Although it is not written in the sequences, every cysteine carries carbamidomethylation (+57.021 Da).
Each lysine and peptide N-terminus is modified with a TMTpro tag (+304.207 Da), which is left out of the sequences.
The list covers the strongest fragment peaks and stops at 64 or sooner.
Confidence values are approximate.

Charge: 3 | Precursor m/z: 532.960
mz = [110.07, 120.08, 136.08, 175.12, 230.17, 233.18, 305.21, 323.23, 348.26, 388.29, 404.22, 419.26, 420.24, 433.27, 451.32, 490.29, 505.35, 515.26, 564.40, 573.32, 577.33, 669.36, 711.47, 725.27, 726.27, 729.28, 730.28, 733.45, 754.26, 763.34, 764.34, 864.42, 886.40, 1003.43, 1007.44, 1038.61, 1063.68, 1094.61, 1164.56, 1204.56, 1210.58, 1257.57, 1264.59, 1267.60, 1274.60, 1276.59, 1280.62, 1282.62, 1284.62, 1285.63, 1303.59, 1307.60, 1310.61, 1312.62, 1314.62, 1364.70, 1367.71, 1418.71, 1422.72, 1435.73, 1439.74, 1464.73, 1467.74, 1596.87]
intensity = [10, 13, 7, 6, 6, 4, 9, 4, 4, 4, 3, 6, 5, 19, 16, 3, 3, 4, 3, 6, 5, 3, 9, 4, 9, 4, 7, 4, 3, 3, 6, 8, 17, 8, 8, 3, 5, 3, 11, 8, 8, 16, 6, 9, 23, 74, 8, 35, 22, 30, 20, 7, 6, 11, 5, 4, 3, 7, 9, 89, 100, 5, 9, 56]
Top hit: NCIGDFLK, carrying a sodium ion in place of a proton (+21.982 Da) at an undetermined site [low]
Annotation: {"120.08": "F immonium", "305.21": "tag ion", "419.26": "b1", "451.32": "y1", "564.40": "y2", "711.47": "y3", "886.40": "b5", "1596.87": "p"}

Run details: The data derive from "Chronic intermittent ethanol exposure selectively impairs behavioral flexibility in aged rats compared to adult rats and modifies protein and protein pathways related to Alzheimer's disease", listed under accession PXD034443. Taxonomy: Rattus norvegicus. Conditions of this sample: material: hippocampus; time: aged (70 weeks old at start); tmt mix: ethanol gavage and water gavage rats; fraction: 9. Proteins were proteolysed with trypsin. Mass spectrometer used: Q Exactive HF.